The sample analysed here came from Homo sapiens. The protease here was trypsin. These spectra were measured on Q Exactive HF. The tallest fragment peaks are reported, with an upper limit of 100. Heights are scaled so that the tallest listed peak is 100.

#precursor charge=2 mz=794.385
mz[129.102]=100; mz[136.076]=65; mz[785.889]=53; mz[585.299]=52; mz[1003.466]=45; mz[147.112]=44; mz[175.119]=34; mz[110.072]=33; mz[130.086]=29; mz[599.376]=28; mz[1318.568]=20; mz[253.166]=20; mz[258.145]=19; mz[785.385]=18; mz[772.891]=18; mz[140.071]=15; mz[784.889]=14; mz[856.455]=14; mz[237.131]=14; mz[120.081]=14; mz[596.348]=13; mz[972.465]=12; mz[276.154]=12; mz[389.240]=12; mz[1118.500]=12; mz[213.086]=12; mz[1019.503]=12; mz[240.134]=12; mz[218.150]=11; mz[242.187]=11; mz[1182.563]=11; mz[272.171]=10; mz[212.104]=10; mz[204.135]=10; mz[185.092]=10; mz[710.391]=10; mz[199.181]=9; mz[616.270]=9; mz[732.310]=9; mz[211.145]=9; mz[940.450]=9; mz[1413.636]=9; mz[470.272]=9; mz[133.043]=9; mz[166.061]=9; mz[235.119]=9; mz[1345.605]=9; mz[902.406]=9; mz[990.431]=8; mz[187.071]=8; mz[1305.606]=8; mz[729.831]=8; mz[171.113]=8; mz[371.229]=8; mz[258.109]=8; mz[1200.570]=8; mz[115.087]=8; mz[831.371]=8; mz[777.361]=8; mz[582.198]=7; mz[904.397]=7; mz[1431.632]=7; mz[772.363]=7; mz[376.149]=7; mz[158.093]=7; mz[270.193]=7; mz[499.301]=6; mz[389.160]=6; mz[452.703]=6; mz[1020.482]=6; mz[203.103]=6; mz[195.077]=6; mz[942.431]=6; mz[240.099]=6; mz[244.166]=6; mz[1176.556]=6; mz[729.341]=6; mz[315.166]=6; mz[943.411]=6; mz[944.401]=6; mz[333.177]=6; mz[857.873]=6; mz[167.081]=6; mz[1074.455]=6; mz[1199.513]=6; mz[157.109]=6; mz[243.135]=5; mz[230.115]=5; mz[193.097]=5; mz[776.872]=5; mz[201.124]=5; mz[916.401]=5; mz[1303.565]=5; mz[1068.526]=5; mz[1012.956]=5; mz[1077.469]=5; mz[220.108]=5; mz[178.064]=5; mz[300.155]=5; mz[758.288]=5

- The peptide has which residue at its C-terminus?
  Arginine, R.

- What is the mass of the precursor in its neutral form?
  Mass (neutral) 1586.755 Da, computed as (m/z − 1.00728) × 2.

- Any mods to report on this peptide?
  The answer is yes: carbamidomethylation on C11.

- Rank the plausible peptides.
  LRAEDTAVYYC(cam)AR - 99%

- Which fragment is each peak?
  133.043: immonium C(cam) | 136.076: immonium Y | 157.109: y1-H2O | 158.093: y1-NH3 | 175.119: y1 | 253.166: b2-NH3 | 270.193: b2 | 389.160: y3-NH3 | 470.272: b4 | 585.299: b5 | 729.341: y12-NH3++ | 732.310: y5 | 785.385: prec-H2O++ | 831.371: y6 | 856.455: b8 | 902.406: y7 | 1003.466: y8 | 1019.503: b9 | 1118.500: y9 | 1182.563: b10 | 1318.568: y11 | 1413.636: b12

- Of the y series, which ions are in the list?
  y1, y5, y6, y7, y8, y9 and y11.